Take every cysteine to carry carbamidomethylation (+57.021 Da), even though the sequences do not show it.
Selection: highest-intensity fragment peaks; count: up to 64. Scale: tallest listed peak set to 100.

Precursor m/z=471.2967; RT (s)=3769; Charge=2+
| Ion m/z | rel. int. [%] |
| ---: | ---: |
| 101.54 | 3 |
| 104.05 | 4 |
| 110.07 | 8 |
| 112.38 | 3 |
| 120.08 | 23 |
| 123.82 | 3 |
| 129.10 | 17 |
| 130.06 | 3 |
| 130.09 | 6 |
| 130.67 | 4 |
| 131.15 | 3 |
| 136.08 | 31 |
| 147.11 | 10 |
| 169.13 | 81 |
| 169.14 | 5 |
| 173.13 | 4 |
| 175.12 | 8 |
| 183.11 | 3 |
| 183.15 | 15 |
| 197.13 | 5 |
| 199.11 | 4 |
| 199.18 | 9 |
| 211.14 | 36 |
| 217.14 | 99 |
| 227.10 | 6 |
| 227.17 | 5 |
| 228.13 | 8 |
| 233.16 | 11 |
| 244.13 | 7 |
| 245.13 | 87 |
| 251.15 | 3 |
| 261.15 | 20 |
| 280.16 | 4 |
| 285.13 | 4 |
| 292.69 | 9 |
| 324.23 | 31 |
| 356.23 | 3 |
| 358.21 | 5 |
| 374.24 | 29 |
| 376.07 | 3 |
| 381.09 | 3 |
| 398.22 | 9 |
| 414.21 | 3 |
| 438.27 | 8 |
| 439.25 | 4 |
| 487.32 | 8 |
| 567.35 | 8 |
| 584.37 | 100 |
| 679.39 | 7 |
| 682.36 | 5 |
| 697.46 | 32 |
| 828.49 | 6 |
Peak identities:
| m/z | ion |
|---|---|
| 147.11 | y_1 +K |
| 261.15 | y_2 +N |
| 374.24 | y_3 +L |
| 487.32 | y_4 +L |
| 584.37 | y_5 +P |
| 292.69 | y_5++ |
| 697.46 | y_6 +I |
| 828.49 | y_7 +M |
| 245.13 | b_2 +LM |
| 358.21 | b_3 +I |
| 129.10 | y_1-H2O |
| 130.09 | y_1-NH3 |
| 244.13 | y_2-NH3 |
| 356.23 | y_3-H2O |
| 567.35 | y_5-NH3 |
| 217.14 | a_2 |
| 183.15 | internal-IP-CO |
| 199.18 | internal-LL-CO |
| 211.14 | internal-IP |
| 227.17 | internal-LL |
| 228.13 | internal-LN |
| 324.23 | internal-IPL |
| 438.27 | internal-PLLN |
| 104.05 | immonium M |
Best match: LMIPLLNK (0.65) or LMIPLINK (0.30)
Mass alone cannot separate the I and L versions.
Measured neutral mass: 940.579 Da

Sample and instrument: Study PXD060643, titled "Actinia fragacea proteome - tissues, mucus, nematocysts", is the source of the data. Sample from Actinia fragacea. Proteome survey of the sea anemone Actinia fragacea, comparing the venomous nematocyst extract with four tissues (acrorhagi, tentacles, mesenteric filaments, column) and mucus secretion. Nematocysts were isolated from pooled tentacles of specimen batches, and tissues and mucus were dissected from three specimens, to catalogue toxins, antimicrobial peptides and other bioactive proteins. Recorded for this sample: material: nematocysts; extract: SDT buffer protein extract, trypsin digest. Cleavage enzyme: trypsin. The peptides were measured on Q Exactive HF.